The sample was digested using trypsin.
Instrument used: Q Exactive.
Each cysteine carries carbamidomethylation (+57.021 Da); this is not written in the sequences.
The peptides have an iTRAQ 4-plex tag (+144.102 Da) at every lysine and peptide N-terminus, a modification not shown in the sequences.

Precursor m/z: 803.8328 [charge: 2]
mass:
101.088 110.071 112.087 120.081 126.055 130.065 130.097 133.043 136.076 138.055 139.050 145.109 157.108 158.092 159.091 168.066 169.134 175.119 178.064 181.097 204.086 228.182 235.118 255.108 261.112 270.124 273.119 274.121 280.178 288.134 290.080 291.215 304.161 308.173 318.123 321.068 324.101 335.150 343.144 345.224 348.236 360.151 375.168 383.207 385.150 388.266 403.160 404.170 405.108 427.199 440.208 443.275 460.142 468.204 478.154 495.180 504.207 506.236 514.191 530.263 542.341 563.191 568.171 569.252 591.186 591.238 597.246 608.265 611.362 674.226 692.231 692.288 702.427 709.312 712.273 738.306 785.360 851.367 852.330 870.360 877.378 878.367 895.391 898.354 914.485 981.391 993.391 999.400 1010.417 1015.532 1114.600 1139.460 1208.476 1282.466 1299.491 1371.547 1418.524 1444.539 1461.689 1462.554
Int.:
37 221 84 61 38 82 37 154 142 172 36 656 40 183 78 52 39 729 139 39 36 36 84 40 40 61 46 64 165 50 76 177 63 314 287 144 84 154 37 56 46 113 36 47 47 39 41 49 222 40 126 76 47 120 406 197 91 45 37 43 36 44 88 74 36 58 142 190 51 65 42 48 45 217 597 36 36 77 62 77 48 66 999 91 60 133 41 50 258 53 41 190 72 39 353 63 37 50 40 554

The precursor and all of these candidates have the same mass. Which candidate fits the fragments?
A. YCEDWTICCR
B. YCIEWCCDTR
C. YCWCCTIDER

A, i.e. YCEDWTICCR.

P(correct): 0.99
Fragment annotation:
  112.09 Imm-R-NH3
  133.04 Imm-C(cam)
  136.08 Imm-Y
  145.11 tag ion
  157.11 y1-H2O
  158.09 y1-NH3
  159.09 Imm-W
  175.12 y1
  270.12 internal-WT-H2O
  274.12 internal-IC
  280.18 a1
  288.13 internal-WT
  290.08 internal-CE
  308.17 b1
  318.12 y2-NH3
  321.07 internal-CC
  335.15 y2
  375.17 internal-TIC
  385.15 internal-DWT-H2O
  403.16 internal-DWT
  405.11 internal-CED
  440.21 a2
  468.20 b2
  478.15 y3-NH3
  495.18 y3
  569.25 a3
  591.19 internal-CEDW
  591.24 y4-NH3
  597.25 b3
  608.27 y4
  692.29 y5-NH3
  709.31 y5
  712.27 b4
  870.36 a5
  877.38 y6-H2O
  878.37 y6-NH3
  895.39 y6
  898.35 b5
  981.39 b6-H2O
  993.39 y7-NH3
  999.40 b6
  1010.42 y7
  1139.46 y8
  1282.47 y9-NH3
  1299.49 y9